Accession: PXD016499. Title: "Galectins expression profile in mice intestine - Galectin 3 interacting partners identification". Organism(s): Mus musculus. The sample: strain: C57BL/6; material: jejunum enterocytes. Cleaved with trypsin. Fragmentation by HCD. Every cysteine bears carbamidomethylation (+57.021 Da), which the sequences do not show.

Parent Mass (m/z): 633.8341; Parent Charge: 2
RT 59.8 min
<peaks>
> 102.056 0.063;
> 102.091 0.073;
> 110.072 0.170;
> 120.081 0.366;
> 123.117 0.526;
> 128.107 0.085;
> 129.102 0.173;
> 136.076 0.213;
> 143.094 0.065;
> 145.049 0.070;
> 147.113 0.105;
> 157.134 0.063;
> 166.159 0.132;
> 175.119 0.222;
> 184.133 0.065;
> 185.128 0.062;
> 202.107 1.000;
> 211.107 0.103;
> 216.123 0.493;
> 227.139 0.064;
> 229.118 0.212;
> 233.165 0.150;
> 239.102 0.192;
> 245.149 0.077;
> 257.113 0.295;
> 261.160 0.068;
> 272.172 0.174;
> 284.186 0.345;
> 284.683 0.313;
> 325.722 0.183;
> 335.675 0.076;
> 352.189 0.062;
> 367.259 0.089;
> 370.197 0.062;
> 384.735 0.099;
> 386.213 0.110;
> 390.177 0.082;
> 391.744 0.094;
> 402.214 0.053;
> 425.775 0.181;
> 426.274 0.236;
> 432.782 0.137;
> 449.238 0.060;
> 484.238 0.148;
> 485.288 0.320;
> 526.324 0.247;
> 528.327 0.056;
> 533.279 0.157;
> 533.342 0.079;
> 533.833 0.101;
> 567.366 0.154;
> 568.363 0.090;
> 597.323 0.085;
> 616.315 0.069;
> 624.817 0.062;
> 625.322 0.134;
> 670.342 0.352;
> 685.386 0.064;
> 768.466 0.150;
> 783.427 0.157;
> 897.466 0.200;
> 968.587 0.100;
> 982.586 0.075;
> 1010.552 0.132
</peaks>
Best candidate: [+26.0157]-ETLNLHFNPR
Confidence: very likely, 85%
Runners-up: none close
PTMs: an acetaldehyde adduct on the N-terminus; Precursor mass error: +1.6 ppm; Explained intensity: 33%; Stretches of unproven order: E1-T2
Annotated peaks:
102.056: immonium E
110.072: immonium H
120.081: immonium F
175.119: y1
229.118: a2
239.102: b2-H2O
257.113: b2
272.172: y2
335.675: y5++
352.189: b3-H2O
370.197: b3
386.213: y3
449.238: y7++
484.238: b4
533.279: y4
597.323: b5
625.322: prec-NH3++
670.342: y5
783.427: y6
897.466: y7
1010.552: y8